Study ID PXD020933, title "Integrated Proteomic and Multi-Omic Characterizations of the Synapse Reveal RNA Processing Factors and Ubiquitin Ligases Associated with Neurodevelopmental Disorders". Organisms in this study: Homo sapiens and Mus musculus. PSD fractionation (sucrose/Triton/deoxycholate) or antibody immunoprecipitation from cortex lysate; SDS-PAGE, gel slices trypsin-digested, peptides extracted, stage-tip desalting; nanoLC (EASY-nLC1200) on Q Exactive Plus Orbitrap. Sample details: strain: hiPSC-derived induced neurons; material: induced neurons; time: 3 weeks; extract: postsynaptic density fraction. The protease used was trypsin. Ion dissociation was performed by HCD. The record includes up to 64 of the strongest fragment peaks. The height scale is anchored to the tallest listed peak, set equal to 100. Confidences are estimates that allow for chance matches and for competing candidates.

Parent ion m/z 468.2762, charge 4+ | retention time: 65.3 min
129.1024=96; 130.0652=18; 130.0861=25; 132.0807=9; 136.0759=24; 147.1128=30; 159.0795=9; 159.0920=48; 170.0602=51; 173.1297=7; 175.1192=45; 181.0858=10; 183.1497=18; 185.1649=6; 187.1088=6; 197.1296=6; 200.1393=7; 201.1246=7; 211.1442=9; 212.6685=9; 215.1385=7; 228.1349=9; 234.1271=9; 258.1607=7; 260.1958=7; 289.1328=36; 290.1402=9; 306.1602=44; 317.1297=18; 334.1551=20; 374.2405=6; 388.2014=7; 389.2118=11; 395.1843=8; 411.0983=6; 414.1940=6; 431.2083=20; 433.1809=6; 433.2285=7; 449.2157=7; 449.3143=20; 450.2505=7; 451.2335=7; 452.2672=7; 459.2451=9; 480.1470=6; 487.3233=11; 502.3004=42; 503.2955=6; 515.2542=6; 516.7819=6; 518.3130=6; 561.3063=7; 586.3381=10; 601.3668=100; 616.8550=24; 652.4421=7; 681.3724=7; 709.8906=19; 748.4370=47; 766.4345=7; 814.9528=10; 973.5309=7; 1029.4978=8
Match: LKPLGEAEREFILNLK
Conf.: 0.90
Error: +1.8 ppm | Bonds covered: 10 of 15 | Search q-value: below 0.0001 | Measured neutral mass: 1869.076 Da | Order taken from the database: A7-I12
Interpreted peaks: {"y(1)-H2O": 129.1024, "y(1)-NH3": 130.0861, "y(1)": 147.1128, "y(2)": 260.1958, "y(3)": 374.2405, "y(4)": 487.3233, "y(15)^3": 586.3381, "y(10)^2": 616.8550, "y(11)^2": 681.3724, "y(12)^2": 709.8906, "y(13)^2": 766.4345, "y(14)^2": 814.9528}
Further peaks fit a co-eluting peptide: WFVLVDR, charge 2, m/z 467.76; its peaks: y(1) 175.1192, b(2) 334.1551, y(3) 389.2118, y(4) 502.3004, y(5) 601.3668, y(6) 748.4370